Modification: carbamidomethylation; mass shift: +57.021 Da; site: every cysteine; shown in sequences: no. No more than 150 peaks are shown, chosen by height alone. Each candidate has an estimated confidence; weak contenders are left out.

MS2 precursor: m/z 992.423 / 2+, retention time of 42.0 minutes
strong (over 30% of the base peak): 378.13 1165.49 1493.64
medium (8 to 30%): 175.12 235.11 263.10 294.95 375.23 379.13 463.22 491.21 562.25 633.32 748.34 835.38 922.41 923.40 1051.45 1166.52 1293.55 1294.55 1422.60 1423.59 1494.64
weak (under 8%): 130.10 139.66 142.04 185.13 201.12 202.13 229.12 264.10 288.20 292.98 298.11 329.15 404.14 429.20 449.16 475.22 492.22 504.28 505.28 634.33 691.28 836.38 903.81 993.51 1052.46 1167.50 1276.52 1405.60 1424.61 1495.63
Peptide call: DFDIAEQNESSDEESLR
Assignment confidence: near certain, 99%
Intensity explained: 78%; Backbone bonds with an ion: 15 of 16; Source protein: DnaJ homolog subfamily C member 1 (DNAJC1, Q96KC8); Organism: Homo sapiens; Neutral mass: 1982.831 Da
Peak labels:
| m/z | ion |
|---|---|
| 175.12 | y1 |
| 185.13 | int(IA) |
| 201.12 | int(SL) |
| 229.12 | int(DI) |
| 235.11 | a2 |
| 263.10 | b2 |
| 264.10 | b2 M+1 |
| 288.20 | y2 |
| 329.15 | int(AEQ) |
| 375.23 | y3 |
| 378.13 | b3 |
| 379.13 | b3 M+1 |
| 429.20 | int(DIAE) |
| 491.21 | b4 |
| 492.22 | b4 M+1 |
| 504.28 | y4 |
| 505.28 | y4 M+1 |
| 562.25 | b5 |
| 633.32 | y5 |
| 634.33 | y5 M+1 |
| 691.28 | b6 |
| 748.34 | y6 |
| 835.38 | y7 |
| 836.38 | y7 M+1 |
| 922.41 | y8 |
| 1051.45 | y9 |
| 1052.46 | y9 M+1 |
| 1165.49 | y10 |
| 1276.52 | y11-NH3 |
| 1293.55 | y11 |
| 1294.55 | y11 M+1 |
| 1422.60 | y12 |
| 1493.64 | y13 |
| 1494.64 | y13 M+1 |

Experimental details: Sample species: Homo sapiens. The digestion used trypsin. Fragmentation was done with HCD.